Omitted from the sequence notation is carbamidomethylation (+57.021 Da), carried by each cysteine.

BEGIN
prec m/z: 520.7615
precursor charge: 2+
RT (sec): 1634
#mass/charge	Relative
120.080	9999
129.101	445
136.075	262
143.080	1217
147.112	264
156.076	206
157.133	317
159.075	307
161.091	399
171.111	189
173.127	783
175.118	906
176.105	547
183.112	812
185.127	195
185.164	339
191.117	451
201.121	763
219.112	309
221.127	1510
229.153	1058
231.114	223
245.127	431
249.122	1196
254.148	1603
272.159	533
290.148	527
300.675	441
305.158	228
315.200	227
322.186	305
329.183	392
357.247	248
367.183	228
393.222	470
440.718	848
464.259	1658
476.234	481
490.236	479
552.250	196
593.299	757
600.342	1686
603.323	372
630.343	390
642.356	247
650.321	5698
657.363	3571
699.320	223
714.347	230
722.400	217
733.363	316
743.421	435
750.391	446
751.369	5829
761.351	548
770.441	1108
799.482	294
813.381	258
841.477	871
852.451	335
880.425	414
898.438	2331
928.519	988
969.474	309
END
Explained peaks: Imm-F (120.080) | b2 (143.080) | int. TG (159.075) | y1 (175.118) | int. AF-CO (191.117) | int. AF (219.112) | int. FT-CO (221.127) | int. FT-H2O (231.114) | int. FT (249.122) | b3 (290.148) | y2-NH3 (305.158) | y2 (322.186) | y7-H2O++ (367.183) | y3 (393.222) | y8-H2O++ (440.718) | y4 (464.259) | y9-H2O++ (476.234) | y5 (593.299) | y6 (650.321) | y7-H2O (733.363) | y7 (751.369) | y8-H2O (880.425) | y8 (898.438) | y9 (969.474)
Potential peptides:
* AAFTGEAAFR, probability 0.99
Modifications: none | Molecular formula: C47H69N13O14 | Theoretical neutral mass: 1039.5087 Da | Precursor mass error: -0.2 ppm | Explained intensity: 61% | Bonds covered: 9 of 9 | Precursor neutral mass: 1039.508 Da | Residues the ladder does not order: none

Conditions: Protease for the digest: trypsin. Spectra from Orbitrap Exploris 480, fragmentation method HCD.